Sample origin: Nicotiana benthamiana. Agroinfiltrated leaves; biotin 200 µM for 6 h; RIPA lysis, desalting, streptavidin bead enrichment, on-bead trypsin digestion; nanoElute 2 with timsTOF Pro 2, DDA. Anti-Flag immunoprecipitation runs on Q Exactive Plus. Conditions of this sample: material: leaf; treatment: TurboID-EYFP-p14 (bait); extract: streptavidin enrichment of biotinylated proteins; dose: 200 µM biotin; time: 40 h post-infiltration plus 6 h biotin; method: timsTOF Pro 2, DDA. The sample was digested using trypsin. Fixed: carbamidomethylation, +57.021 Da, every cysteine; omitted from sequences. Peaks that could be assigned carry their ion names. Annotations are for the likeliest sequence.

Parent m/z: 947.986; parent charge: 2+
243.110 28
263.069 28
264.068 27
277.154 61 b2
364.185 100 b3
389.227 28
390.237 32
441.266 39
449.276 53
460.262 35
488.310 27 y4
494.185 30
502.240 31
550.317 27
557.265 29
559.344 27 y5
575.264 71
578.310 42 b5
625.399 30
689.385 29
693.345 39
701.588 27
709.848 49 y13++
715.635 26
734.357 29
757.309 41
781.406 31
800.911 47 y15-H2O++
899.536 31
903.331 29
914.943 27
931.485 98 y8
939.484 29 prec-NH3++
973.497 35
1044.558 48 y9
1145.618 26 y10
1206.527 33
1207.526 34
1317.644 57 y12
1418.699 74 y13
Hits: {"LYSITGDTLNEEAVLEK": "99%"}
Modifications: none | Monoisotopic mass: 1893.9571 Da | Explained intensity: 43% | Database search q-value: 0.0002 | Stretches of unproven order: L1-Y2, G6-D7, N10-E12, V14-K17